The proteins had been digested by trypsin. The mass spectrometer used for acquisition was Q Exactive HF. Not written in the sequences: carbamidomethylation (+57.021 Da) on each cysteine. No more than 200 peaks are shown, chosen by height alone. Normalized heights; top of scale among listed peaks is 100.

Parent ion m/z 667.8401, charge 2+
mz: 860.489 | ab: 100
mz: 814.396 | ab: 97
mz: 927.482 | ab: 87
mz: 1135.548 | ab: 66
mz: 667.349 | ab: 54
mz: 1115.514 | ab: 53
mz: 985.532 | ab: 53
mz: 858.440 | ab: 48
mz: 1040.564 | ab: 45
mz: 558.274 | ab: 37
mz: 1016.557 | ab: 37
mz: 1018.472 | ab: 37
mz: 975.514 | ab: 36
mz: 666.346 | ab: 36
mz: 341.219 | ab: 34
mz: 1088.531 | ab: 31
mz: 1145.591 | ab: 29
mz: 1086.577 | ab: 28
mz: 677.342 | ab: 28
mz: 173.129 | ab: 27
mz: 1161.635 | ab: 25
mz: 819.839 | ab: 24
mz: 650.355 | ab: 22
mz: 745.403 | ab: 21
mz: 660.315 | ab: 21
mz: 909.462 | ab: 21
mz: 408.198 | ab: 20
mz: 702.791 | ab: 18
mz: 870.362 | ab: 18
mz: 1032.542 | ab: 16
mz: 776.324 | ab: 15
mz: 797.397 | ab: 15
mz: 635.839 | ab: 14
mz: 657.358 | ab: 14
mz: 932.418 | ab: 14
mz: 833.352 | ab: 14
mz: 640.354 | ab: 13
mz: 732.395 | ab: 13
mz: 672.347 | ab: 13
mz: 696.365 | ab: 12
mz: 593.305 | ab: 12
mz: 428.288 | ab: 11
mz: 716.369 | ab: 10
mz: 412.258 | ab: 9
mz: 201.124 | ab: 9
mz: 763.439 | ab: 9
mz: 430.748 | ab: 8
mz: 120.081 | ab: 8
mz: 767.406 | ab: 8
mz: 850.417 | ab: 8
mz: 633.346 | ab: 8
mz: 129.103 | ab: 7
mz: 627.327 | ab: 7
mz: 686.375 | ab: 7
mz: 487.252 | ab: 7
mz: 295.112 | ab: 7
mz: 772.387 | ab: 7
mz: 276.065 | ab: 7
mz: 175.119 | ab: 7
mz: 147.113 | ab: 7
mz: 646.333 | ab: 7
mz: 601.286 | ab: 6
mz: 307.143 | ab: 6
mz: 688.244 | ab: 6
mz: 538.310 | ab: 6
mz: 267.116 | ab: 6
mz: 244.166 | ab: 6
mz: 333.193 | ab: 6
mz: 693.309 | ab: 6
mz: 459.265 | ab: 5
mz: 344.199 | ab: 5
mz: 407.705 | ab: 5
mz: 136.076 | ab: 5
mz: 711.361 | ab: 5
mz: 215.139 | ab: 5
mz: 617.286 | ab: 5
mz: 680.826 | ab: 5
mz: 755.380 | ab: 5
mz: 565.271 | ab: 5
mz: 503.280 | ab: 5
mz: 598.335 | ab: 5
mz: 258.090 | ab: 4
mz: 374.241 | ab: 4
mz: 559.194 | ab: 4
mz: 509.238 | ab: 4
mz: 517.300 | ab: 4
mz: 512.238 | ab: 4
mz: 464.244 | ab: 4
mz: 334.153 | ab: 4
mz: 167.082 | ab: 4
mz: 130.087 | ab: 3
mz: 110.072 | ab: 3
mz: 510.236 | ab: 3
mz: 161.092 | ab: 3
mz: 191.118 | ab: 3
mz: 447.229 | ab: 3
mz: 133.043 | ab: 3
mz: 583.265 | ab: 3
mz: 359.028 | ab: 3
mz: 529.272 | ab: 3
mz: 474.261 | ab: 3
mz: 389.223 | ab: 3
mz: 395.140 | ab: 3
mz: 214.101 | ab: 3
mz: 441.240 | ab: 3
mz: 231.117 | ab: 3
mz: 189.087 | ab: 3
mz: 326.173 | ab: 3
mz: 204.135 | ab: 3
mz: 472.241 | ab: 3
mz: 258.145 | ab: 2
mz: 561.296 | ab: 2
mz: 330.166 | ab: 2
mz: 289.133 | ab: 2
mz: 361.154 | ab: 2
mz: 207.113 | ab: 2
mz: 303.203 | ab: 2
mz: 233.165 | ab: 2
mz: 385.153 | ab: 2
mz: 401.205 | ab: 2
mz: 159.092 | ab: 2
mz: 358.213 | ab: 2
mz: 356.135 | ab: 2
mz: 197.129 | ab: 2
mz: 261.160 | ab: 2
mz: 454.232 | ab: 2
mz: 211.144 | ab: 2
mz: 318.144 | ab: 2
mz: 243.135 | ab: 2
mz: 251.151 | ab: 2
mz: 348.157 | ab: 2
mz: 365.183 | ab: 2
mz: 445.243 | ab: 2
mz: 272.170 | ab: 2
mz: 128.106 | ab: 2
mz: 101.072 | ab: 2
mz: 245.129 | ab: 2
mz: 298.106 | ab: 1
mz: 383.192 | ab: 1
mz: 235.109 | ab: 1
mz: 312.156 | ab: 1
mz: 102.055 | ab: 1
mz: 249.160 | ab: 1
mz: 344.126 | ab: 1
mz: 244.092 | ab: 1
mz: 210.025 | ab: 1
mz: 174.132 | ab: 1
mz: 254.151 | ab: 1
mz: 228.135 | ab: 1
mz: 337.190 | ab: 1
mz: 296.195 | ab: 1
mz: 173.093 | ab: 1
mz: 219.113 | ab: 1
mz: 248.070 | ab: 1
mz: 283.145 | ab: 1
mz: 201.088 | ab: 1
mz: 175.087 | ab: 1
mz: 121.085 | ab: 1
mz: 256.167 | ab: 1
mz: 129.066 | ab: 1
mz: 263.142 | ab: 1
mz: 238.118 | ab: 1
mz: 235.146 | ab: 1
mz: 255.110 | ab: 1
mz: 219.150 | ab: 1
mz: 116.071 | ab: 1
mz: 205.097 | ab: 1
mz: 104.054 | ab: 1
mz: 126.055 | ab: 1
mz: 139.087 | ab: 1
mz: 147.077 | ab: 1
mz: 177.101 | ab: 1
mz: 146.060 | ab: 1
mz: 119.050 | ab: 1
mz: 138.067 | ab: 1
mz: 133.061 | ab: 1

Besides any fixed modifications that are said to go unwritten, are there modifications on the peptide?
Yes. To be listed: oxidation on M1 and dioxidation on W6.

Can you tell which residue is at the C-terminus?
R = arginine.

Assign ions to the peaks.
| m/z | ion |
|---|---|
| 175.119 | y1+ +R |
| 459.265 | y4+ +GNL |
| 677.342 | y5+ +W(diox) |
| 814.396 | y6+ +H |
| 407.705 | y6++ |
| 927.482 | y7+ +L |
| 464.244 | y7++ |
| 1040.564 | y8+ +L |
| 295.112 | b2+ +M(ox)F |
| 408.198 | b3+ +L |
| 660.315 | y5-NH3+ |
| 344.199 | b3-CH4SO+ |
| 267.116 | a2+ |
| 635.839 | parent-CH4SO++ |
| 374.241 | FLL internal |
| 104.054 | immonium M |
| 110.072 | immonium H |
| 120.081 | immonium F |
| 159.092 | immonium W |
| 121.085 | immonium F isotope |

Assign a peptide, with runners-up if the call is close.
M(ox)FLLHW(diox)GNLR
Reliability: probable, 90%

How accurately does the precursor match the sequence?
The calculated m/z equals 667.8373; accordingly, the error equals +4.1 ppm.

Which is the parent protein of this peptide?
Eukaryotic translation initiation factor 3 subunit H (TGVEG_251500, B6KHR8, Toxoplasma gondii), residues 571 to 580; the same sequence is also encoded elsewhere (other genes: 1).

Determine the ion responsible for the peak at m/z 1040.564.
The annotation at m/z 1040.564 is y8+, which stands for the last 8 residues (LLHWGNLR), charge 1+.